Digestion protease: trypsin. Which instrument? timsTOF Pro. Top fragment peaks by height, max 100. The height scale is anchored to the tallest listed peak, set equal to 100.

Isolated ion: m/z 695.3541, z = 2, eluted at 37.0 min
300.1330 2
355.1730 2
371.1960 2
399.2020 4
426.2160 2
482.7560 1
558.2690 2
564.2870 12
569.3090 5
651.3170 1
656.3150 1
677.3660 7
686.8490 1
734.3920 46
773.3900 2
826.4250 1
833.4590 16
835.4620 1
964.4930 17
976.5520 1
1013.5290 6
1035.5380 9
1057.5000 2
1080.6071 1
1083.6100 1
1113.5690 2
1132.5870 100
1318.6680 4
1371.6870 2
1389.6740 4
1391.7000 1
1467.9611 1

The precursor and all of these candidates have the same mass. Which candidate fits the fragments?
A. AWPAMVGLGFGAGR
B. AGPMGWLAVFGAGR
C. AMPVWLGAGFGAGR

Select A (AWPAMVGLGFGAGR).

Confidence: 99%
Peaks accounted for: 564.2870 (y6), 677.3660 (y7), 734.3920 (y8), 833.4590 (y9), 964.4930 (y10), 482.7560 (y10^2), 1035.5380 (y11), 1132.5870 (y12), 1318.6680 (y13), 355.1730 (b3), 426.2160 (b4), 656.3150 (b6), 826.4250 (b8), 651.3170 (y13-NH3^2), 686.8490 (precursor-NH3^2), 399.2020 (PAMV internal), 569.3090 (PAMVGL internal)